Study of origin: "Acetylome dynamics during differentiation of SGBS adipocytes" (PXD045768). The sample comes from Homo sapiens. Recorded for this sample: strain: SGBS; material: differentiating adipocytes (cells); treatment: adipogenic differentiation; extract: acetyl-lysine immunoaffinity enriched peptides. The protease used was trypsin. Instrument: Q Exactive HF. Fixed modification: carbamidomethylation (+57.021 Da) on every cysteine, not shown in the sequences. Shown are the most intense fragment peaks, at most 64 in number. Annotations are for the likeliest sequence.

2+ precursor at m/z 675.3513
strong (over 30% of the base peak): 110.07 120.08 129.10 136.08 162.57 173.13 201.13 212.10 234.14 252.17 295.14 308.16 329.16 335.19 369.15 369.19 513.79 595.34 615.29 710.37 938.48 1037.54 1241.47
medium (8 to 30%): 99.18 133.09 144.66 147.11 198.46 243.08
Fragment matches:
y1 147.11
y2 234.14
y3 335.19
y5 595.34
y6 710.37
y8 938.48
y9 1037.54
b2 212.10
y1-H2O 129.10
b3-H2O 295.14
immonium F 120.08
Leading candidate: NPTVEVDLFTSK
Confidence: high, 99%
PTMs: none
Chemical formula: C60H96N14O21
Theoretical neutral mass: 1348.6874 Da
Precursor mass error: +0.4 ppm
Explained intensity: 43%
Bonds covered: 8 of 11
From protein: Alpha-enolase (ENO1, P06733)
Precursor neutral mass: 1348.688 Da
Stretches of unproven order: N1-P2, E5-V6, L8-F9